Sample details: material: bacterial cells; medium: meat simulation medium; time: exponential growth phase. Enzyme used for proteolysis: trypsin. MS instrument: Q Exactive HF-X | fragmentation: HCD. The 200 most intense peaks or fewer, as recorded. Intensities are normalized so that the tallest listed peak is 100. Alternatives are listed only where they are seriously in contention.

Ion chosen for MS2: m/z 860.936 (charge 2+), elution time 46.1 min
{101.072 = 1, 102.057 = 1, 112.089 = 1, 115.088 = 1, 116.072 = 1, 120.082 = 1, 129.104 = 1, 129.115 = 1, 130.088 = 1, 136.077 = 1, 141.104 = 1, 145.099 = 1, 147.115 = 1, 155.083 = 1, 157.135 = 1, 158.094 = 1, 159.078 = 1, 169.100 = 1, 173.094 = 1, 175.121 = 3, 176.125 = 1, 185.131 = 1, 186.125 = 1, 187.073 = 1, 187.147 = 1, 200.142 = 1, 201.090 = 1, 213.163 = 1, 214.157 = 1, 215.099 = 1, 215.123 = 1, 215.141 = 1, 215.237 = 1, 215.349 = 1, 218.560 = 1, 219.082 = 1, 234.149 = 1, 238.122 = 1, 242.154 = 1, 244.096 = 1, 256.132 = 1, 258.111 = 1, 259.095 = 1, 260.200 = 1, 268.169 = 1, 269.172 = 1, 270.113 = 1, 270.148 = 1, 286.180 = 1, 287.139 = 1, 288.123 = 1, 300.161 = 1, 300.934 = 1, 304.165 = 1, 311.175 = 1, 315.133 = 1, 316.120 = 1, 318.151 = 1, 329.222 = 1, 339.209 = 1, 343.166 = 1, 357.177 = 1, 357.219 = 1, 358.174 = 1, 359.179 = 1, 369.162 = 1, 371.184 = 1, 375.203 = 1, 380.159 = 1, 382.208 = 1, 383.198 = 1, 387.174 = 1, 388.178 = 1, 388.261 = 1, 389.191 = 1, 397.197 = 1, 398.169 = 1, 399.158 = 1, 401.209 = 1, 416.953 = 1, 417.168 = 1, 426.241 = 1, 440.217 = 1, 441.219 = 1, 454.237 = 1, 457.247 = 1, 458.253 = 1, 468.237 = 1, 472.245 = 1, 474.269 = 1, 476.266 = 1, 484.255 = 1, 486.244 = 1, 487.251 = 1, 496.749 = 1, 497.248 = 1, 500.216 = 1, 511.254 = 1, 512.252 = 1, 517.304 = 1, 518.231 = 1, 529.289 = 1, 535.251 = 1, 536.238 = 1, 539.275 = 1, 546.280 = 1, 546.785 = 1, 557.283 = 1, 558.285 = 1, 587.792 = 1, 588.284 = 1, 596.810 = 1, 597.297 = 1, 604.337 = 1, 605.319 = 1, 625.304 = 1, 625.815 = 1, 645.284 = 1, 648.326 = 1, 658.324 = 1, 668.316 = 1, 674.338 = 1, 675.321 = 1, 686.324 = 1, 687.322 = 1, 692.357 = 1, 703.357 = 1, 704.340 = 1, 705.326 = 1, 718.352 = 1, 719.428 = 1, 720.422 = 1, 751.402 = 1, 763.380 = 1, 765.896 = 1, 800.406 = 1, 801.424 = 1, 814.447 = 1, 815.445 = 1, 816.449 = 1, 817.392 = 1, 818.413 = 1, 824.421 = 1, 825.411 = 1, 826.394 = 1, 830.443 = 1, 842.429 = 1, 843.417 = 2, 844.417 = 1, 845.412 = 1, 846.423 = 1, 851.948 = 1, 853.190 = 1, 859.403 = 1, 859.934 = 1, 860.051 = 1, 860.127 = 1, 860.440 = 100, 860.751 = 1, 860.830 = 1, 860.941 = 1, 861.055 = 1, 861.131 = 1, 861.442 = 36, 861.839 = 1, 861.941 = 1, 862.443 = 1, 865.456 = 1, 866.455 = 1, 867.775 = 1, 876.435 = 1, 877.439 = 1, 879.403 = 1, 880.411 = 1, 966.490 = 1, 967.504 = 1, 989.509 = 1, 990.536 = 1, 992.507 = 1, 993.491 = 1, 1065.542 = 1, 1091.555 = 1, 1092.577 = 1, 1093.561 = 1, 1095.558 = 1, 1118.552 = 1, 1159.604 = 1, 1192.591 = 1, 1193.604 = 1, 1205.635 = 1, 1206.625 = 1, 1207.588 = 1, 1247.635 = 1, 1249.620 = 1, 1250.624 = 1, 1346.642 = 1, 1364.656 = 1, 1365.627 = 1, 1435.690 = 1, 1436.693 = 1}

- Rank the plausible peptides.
  ATLADGPETNFSEQLK
Est. probability: 99%

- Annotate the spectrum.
  b3-H2O at 268.17, y11 at 1249.62, y12 at 1364.66, y10 at 1192.59, b3 at 286.18, internal LAD at 300.16, y5 at 604.34, y11 iso1 at 1250.62, y13 at 1435.69, y8 at 966.49, y10 iso1 at 1193.60, y1 at 147.12, b2 at 173.09, y7 at 865.46, y10^2+ at 596.81, b4 at 357.22, b6-H2O at 511.25, y9-H2O^2+ at 539.28, b5 at 472.25, y1-H2O at 129.10, y6 at 751.40, y2 at 260.20, imm. Q at 101.07, internal ADG at 244.10, y4 at 517.30, b2-H2O at 155.08, y13 iso1 at 1436.69, b5-H2O at 454.24, internal DGPE at 399.16, a2 at 145.10, y15^2+ at 825.41, y3 at 388.26, y7 iso1 at 866.46, y12-H2O at 1346.64, imm. F at 120.08, y1-NH3 at 130.09, a4 at 329.22, y13^2+ at 718.35, internal TLAD at 401.21, imm. E at 102.06, y10-NH3^2+ at 588.28, b4-H2O at 339.21, internal DGP at 270.11, b3-H2O iso1 at 269.17, y10-H2O^2+ at 587.79

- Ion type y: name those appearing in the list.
  y1, y2, y3, y4, y5, y6, y7, y8, y10, y11, y12, y13 and y15.

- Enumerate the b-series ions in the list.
  b2, b3, b4 and b5.